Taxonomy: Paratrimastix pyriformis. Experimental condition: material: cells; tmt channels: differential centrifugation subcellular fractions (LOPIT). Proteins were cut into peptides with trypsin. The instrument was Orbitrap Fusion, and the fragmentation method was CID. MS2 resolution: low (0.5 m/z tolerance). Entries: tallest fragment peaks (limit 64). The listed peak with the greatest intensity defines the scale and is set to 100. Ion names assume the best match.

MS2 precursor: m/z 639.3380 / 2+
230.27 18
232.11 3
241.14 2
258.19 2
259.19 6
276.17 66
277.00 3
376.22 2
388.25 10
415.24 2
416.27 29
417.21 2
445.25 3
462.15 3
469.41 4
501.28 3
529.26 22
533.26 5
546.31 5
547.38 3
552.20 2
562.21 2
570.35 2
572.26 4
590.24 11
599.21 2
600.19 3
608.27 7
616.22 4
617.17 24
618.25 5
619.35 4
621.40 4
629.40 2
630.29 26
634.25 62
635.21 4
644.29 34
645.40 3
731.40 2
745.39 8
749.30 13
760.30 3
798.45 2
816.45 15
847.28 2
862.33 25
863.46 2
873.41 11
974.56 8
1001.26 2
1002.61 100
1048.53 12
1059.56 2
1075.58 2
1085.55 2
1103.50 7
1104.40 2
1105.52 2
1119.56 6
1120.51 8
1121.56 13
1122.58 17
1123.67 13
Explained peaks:
* 276.17 = y2
* 462.15 = y4
* 533.26 = y5
* 634.25 = y6
* 749.30 = y7
* 862.33 = y8
* 416.27 = b1
* 529.26 = b2
* 644.29 = b3
* 745.39 = b4
* 816.45 = b5
* 873.41 = b6
* 1002.61 = b7
* 1103.50 = b8
* 259.19 = y2-NH3
* 445.25 = y4-NH3
* 616.22 = y6-H2O
* 617.17 = y6-NH3
* 798.45 = b5-H2O
* 1085.55 = b8-H2O
* 388.25 = a1
* 501.28 = a2
* 974.56 = a7
* 630.29 = prec-H2O++
* 417.21 = b1 isotope
* 618.25 = y6-NH3 isotope
* 635.21 = y6 isotope
* 645.40 = b3 isotope
* 863.46 = y8 isotope
* 1104.40 = b8 isotope
Match: (tmt)-WLDTAGETR
How sure: 99%
PTMs: a TMT 6/10/11-plex tag on the N-terminus; Formula: C53[13C]4H89N14[15N]O18; Calculated mass: 1276.6615 Da; Intensity explained: 75%; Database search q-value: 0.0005; Protein: Methionine aminopeptidase 2 (PAPYR_4890, A0ABQ8UIP8); Neutral mass: 1276.661 Da; Order taken from the database: none